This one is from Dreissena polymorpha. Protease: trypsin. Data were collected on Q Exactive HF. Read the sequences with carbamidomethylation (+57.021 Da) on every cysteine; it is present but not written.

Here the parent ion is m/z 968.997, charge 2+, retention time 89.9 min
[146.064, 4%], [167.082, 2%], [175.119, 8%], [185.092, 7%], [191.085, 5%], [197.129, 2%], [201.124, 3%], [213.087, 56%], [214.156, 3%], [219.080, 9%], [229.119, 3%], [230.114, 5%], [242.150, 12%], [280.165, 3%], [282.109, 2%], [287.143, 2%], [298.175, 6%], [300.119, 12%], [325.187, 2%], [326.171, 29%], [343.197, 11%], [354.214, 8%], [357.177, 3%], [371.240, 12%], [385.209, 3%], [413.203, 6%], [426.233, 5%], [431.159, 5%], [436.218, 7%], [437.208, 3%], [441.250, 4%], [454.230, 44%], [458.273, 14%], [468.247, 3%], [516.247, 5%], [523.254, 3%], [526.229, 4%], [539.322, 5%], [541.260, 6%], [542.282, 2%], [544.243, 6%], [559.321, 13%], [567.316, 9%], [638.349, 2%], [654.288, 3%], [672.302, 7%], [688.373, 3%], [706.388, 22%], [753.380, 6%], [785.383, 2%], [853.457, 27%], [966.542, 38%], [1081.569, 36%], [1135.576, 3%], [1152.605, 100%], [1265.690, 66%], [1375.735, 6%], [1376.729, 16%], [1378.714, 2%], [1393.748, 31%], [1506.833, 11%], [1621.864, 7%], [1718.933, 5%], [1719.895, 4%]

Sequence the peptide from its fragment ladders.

The precursor is at m/z 968.997, its charge is 2+, and its neutral mass is 1935.979 Da.

The y ions, taken from the C-terminus, build up from water plus a proton (19.018):
y1 175.119: +156.101 = R
y3 371.240: +196.121 = a mass that would fit P + V
y4 458.273: +87.033 = S
y5 559.321: +101.048 = T
y6 706.388: +147.067 = F
y7 853.457: +147.069 = F
y8 966.542: +113.085 = L/I
y9 1081.569: +115.027 = D
y10 1152.605: +71.036 = A
y11 1265.690: +113.085 = L/I
y12 1393.748: +128.058 = Q
y13 1506.833: +113.085 = L/I
y14 1621.864: +115.031 = D
From the last y ion up to MH+: 315.12 = a mass that would fit E + W

For the b series, read from the N-terminus and start from a proton (1.007):
b2 219.080: +218.073 = a mass that would fit A + M(+15.99), or M + S
b4 431.159: +212.079 = a mass that would fit D + P
b5 544.243: +113.084 = L/I
b6 672.302: +128.059 = Q
b7 785.383: +113.081 = L/I

Across the two ladders, b 219.080 to the complement of y 1621.864: 97.05 = P

Putting the steps together: [218.073 Da]PDLQLADLFFTS[196.121 Da]R. This is not a full sequence. Leu and Ile weigh the same, so both are written L.

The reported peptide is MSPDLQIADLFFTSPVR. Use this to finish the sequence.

Gap 218.073 -> MS (218.073)
Gap 196.121 -> PV (196.121)
Total: 1935.976 Da calculated, 1935.979 Da from the precursor.

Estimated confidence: confident
Fragment ions:
SP-H2O internal: 167.082
y1: 175.119
SP internal: 185.092
a2: 191.085
PV internal: 197.129
DL-CO internal: 201.124
PD internal: 213.087
LQ-CO internal: 214.156
b2: 219.080
DL internal: 229.119
LQ internal: 242.150
SPD-H2O internal: 282.109
SPD internal: 300.119
PDL internal: 326.171
y3-NH3: 354.214
DLQ internal: 357.177
y3: 371.240
TSPV internal: 385.209
SPDL internal: 413.203
b4: 431.159
y4-NH3: 441.250
PDLQ internal: 454.230
y4: 458.273
a5: 516.247
DLFF internal: 523.254
b5-H2O: 526.229
b5: 544.243
y5: 559.321
PDLQI internal: 567.316
PDLQIA internal: 638.349
b6-H2O: 654.288
b6: 672.302
y6-H2O: 688.373
y6: 706.388
b7: 785.383
y7: 853.457
y8: 966.542
y9: 1081.569
y10-NH3: 1135.576
y10: 1152.605
y11: 1265.690
y12-H2O: 1375.735
y12-NH3: 1376.729
y12: 1393.748
y13: 1506.833
y14: 1621.864